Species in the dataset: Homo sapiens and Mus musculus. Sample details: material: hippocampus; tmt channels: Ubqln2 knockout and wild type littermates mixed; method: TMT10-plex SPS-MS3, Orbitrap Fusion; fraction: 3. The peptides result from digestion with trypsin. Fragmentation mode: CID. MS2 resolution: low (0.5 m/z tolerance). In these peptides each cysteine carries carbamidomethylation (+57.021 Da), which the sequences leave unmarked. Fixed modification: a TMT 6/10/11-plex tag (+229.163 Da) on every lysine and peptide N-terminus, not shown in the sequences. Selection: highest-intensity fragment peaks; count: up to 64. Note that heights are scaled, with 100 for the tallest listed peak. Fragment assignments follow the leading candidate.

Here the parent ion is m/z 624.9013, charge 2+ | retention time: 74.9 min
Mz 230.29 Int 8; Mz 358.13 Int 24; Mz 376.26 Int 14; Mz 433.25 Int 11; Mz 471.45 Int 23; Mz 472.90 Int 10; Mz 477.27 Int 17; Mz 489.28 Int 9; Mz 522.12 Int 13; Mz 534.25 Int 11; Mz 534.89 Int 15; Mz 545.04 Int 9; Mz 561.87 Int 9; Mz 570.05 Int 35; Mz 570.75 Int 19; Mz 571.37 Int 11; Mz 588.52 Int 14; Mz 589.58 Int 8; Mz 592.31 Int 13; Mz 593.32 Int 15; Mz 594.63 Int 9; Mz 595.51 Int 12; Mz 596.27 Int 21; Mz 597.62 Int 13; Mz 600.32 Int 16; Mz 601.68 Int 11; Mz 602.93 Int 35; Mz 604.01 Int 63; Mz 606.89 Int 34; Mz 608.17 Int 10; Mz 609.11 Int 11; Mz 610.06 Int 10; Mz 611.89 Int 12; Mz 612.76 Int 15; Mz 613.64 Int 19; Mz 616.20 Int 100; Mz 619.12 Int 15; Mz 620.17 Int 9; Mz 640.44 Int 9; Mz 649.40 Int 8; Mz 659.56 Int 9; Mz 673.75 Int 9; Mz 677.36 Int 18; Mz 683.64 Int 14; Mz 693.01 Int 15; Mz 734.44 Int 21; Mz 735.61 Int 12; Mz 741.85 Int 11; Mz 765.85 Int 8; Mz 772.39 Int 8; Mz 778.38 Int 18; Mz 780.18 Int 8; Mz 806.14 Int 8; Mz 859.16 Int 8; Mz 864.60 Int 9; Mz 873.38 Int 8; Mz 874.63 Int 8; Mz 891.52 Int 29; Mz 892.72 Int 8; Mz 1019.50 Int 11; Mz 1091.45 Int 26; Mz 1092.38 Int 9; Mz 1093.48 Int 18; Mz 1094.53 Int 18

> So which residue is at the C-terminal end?
Lysine, symbol K.

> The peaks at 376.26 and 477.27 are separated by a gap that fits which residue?
The step is 101.01; threonine (T) has residue mass 101.05 and matches it.

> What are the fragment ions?
376.26  y1 +K
477.27  y2 +T
677.36  y4 +SL
778.38  y5 +T
891.52  y6 +L
358.13  b1 +Q
772.39  b5
873.38  b6 +T
616.20  parent-H2O++

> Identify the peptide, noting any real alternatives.
QLTSLTK [98%]